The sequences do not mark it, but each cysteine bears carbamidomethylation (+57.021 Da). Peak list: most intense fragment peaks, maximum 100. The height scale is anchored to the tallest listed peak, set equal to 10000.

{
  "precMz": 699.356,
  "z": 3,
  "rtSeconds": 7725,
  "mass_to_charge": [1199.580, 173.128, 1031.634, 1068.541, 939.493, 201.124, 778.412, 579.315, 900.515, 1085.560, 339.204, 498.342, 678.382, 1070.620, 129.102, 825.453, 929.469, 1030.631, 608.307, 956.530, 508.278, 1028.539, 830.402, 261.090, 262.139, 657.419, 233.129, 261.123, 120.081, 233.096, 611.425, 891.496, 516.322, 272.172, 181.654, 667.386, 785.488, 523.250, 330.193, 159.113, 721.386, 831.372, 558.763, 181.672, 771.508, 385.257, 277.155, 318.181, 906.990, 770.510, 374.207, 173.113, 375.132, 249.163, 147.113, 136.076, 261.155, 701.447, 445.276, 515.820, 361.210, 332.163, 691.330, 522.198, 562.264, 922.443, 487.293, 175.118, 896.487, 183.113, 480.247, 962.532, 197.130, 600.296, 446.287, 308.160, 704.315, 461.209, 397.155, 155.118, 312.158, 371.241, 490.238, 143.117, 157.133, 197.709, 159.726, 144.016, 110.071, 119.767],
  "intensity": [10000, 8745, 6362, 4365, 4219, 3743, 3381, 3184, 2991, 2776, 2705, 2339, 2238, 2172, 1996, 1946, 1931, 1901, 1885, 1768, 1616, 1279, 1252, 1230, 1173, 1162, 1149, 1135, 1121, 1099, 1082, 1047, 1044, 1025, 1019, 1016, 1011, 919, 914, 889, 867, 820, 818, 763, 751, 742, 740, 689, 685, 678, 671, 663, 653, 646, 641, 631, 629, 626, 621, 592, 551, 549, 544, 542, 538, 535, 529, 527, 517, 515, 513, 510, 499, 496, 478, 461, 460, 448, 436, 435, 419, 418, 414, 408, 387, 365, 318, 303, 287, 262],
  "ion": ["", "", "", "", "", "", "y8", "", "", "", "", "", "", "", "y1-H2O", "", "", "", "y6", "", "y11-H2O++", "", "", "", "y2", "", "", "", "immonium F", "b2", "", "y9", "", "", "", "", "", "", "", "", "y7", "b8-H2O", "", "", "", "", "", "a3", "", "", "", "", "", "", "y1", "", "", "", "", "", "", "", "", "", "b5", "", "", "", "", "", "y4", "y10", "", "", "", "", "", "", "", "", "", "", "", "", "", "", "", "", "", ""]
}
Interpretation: MTLTDGTELTAALGIGAFADK (high, 90%)
Chemical formula: C91H150N22O32S
Calculated monoisotopic mass: 2095.0507 Da
Share of listed intensity explained: 15%
From protein: S-nitrosomycothiol reductase MscR (mscR, O53533)
Taxon: Mycobacterium tuberculosis
Precursor neutral mass: 2095.046 Da
Residues the ladder does not order: M1-T2, L3-D5, G6-A11, G16-A17, F18-A19
Probable co-eluting peptide: SVVTGRDDVVGIDSSIILPR (3+, m/z 700.06): 175.118 (y1), 272.172 (y2), 385.257 (y3), 498.342 (y4), 611.425 (y5), 785.488 (y7), 830.402 (b8), 900.515 (y8), 929.469 (b9), 1028.539 (b10), 1070.620 (y10), 1085.560 (b11)

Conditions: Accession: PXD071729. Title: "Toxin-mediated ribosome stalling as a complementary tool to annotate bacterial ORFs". Species: Mycobacterium tuberculosis H37Rv. The protein sample was treated with trypsin for digestion. Measurements were performed with Orbitrap Eclipse as the instrument.